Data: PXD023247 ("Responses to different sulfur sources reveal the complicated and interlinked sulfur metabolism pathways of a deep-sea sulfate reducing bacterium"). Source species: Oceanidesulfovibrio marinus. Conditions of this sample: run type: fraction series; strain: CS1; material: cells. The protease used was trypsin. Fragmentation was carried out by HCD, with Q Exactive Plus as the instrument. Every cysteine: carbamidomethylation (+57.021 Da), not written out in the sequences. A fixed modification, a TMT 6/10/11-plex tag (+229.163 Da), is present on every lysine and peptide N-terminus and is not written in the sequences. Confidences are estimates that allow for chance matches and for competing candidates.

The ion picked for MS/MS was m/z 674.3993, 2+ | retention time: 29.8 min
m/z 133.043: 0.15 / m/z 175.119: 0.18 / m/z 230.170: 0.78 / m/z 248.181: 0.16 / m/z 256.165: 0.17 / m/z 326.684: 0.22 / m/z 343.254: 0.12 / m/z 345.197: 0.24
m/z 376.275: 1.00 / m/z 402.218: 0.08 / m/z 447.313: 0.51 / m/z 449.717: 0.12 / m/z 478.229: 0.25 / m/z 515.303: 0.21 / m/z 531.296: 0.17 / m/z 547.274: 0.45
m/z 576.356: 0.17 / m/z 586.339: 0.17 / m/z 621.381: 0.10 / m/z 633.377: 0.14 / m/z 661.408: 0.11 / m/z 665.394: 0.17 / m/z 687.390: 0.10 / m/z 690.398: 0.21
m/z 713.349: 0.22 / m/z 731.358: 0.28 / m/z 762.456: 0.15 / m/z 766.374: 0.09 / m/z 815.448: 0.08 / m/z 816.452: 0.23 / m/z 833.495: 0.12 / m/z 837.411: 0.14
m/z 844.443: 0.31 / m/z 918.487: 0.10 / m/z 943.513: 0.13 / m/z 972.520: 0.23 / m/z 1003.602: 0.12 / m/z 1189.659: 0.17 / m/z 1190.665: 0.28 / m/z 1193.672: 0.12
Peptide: DGLATGLDK [confident, 99%]
PTMs: only the fixed ones; Elemental formula: C53[13C]8H104N12[15N]2O19; Calculated monoisotopic mass: 1346.7811 Da; Precursor error: +2.2 ppm; Share of listed intensity explained: 40%; Bonds covered: 6 of 8; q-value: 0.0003; From protein: Hydroxylamine oxidase (E8L03_02115, A0ABX6NC93); Location: 436-444; Species: Oceanidesulfovibrio marinus; Order not shown by the fragments: G6-D8
Interpreted peaks:
m/z 133.043: 0.15 unassigned / m/z 175.119: 0.18 unassigned / m/z 230.170: 0.78 whole tag / m/z 248.181: 0.16 unassigned / m/z 256.165: 0.17 unassigned / m/z 326.684: 0.22 unassigned / m/z 343.254: 0.12 unassigned / m/z 345.197: 0.24 b1
m/z 376.275: 1.00 y1 / m/z 402.218: 0.08 b2 / m/z 447.313: 0.51 unassigned / m/z 449.717: 0.12 unassigned / m/z 478.229: 0.25 unassigned / m/z 515.303: 0.21 b3 / m/z 531.296: 0.17 unassigned / m/z 547.274: 0.45 unassigned
m/z 576.356: 0.17 unassigned / m/z 586.339: 0.17 b4 / m/z 621.381: 0.10 unassigned / m/z 633.377: 0.14 unassigned / m/z 661.408: 0.11 y4 / m/z 665.394: 0.17 prec-H2O++ / m/z 687.390: 0.10 b5 / m/z 690.398: 0.21 unassigned
m/z 713.349: 0.22 unassigned / m/z 731.358: 0.28 unassigned / m/z 762.456: 0.15 y5 / m/z 766.374: 0.09 unassigned / m/z 815.448: 0.08 unassigned / m/z 816.452: 0.23 unassigned / m/z 833.495: 0.12 y6 / m/z 837.411: 0.14 unassigned
m/z 844.443: 0.31 unassigned / m/z 918.487: 0.10 unassigned / m/z 943.513: 0.13 unassigned / m/z 972.520: 0.23 b8 / m/z 1003.602: 0.12 y8 / m/z 1189.659: 0.17 unassigned / m/z 1190.665: 0.28 unassigned / m/z 1193.672: 0.12 unassigned
Probable second peptide in the scan: MADPSIVCGGNGGEAK, 3+, precursor 674.35. Ions: 447.313: y2, 547.274: b3, 576.356: y3, 633.377: y4, 690.398: y5, 731.358: b5, 844.443: b6, 918.487: y8, 943.513: b7